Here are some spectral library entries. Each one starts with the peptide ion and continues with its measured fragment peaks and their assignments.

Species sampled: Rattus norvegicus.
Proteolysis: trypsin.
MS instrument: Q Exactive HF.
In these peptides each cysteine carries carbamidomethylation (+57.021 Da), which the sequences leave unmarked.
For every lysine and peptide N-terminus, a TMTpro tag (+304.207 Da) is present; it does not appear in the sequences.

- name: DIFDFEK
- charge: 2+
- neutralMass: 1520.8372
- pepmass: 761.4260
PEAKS
110.071	20
120.081	18 imm. F
136.076	17
159.092	6
173.129	5
175.119	9
201.123	5
230.170	25
232.177	6
233.180	10
245.129	4
305.215	20 intact tag
323.225	15
348.257	7
352.198	7
369.225	14
388.288	9
390.304	4
418.299	10
420.242	45 b1
440.283	8
451.320	41 y1
452.213	4
505.332	5 a2
517.367	5
533.326	16 b2
580.362	12 y2
581.379	11
648.405	5
652.400	5 a3
662.368	6
680.392	14 b3
680.443	5
727.432	35 y3
746.437	7
752.422	4 parent-H2O²⁺
772.485	4
781.494	16
795.422	57 b4
842.458	15 y4
860.480	20
894.574	4
914.495	5 a5
935.576	5
942.490	15 b5
989.527	16 y5
1043.539	4 a6
1071.533	21 b6
1089.542	4
1102.613	15 y6
1137.561	4
1207.645	9
1217.638	10
1289.672	6
1292.681	9
1320.725	7
1343.687	9
1347.707	9
1360.708	76
1365.725	100
1521.841	95 parent
1843.934	8
1847.950	22
2004.072	18
How sure: very high, 99%

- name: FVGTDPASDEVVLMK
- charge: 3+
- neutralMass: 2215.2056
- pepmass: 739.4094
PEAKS
110.071	3
120.081	2 imm. F
136.076	1
141.102	3 internal PA-CO
169.097	5 internal PA
185.165	2
201.123	1 internal EV-CO
203.066	4 internal SD
229.119	1 internal EV
230.170	4
233.181	1
238.119	3 internal PAS-H2O
245.077	6 internal DE
256.093	1
256.129	3 internal PAS
305.215	4 intact tag
306.160	1
323.225	2
332.109	6 internal SDE
344.146	2 internal DEV
353.146	9
371.157	14 internal GTDP
388.290	3
424.288	1 a1
431.178	1 internal SDEV
451.320	33 y1
452.283	10 b1
468.172	1
472.204	3
482.188	2
486.184	1
500.199	10 internal PASDE
551.352	12 b2
581.359	1
582.361	42 y2
599.267	2 internal PASDEV
608.374	5 b3
615.226	1
691.410	3 b4-H2O
695.445	30 y3
709.421	11 b4
794.513	19 y4
806.437	7 b5-H2O
823.446	2
824.448	100 b5
872.363	1
893.582	3 y5
903.492	2 b6-H2O
921.501	24 b6
964.544	2 a7
974.527	3 b7-H2O
992.538	25 b7
1051.574	1 a8
1061.559	4 b8-H2O
1079.571	9 b8
1158.577	2
1176.586	4 b9-H2O
1194.597	8 b9
1287.620	1
1295.644	1 a10
1305.629	4 b10-H2O
1323.640	19 b10
1422.710	3 b11
1454.819	1
How sure: very high, 99%

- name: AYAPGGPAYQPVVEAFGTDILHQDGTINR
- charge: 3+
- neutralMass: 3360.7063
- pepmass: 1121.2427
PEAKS
110.071	13 imm. H
120.081	10 imm. F
136.076	30 imm. Y
138.055	26
159.092	5
168.066	11
169.097	6 internal AP
169.134	13 internal PV-CO
175.119	8 y1
186.076	8
197.128	12 internal PV
204.087	21
212.103	7 internal PGG
226.119	7 internal QP
230.170	10
274.092	6
292.129	6 internal YQ
296.197	8 internal PVV
305.215	11 intact tag
323.225	19
348.256	7 a1
376.252	13 b1
380.193	15 internal PGGPA
425.239	10 internal PVVE
451.320	25
460.220	6 internal PAYQ
508.342	6
515.262	8
539.315	23 b2
543.256	6 internal PGGPAY
548.373	35
560.315	43 y5
610.352	100 b3
640.266	6
662.417	8
671.317	21
675.343	13 y6
764.427	16 b5
774.467	5
803.401	22 y7
821.448	99 b6
918.501	30 b7
940.460	37 y8
961.545	6 a8
989.539	75 b8
1053.545	21 y9
1124.609	8 a9
1152.602	39 b9
1166.631	22 y10
1169.625	5
1280.660	66 b10
1382.700	10 y12
1439.725	42 y13
1586.793	37 y14
1657.832	29 y15
1786.874	26 y16
1885.944	19 y17
1990.949	12
2082.064	44 y19
2241.156	74
2575.174	10
2752.375	7 y26
3202.604	6
3205.600	6
How sure: very high, 99%